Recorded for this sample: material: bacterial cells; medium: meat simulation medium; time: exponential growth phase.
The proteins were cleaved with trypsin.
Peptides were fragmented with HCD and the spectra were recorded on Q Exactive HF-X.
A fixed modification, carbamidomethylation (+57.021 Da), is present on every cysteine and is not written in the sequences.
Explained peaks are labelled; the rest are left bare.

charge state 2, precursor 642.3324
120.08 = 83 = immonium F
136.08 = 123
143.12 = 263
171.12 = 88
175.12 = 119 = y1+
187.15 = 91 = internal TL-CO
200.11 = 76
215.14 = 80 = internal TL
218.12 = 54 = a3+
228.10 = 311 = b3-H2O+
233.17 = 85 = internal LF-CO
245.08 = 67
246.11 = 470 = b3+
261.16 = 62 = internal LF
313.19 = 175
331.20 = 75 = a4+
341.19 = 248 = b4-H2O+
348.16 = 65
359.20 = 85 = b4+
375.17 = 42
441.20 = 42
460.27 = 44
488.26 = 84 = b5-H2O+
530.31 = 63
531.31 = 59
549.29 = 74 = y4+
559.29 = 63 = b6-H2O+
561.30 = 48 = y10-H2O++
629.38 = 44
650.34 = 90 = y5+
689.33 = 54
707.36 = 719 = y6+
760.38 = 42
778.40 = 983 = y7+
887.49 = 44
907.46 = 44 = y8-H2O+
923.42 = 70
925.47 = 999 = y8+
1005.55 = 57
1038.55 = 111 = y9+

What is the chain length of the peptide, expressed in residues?
Peptide length = 12 residues.

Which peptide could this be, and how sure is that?
SGTLFAGTCTIR - 99%

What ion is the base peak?
What appears at m/z 925.47 is y8+, namely the last 8 residues (FAGTCTIR), charge 1+.

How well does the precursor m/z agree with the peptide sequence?
theoretical_mz=642.3243; error=+12.7 ppm.

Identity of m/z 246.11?
Peak at m/z 246.11, assigned b3+: the first 3 residues (SGT), charge 1+.

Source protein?
N-acetyldiaminopimelate deacetylase (RAK27_06825, A0AAW9JS69, Carnobacterium maltaromaticum), residues 169 to 180.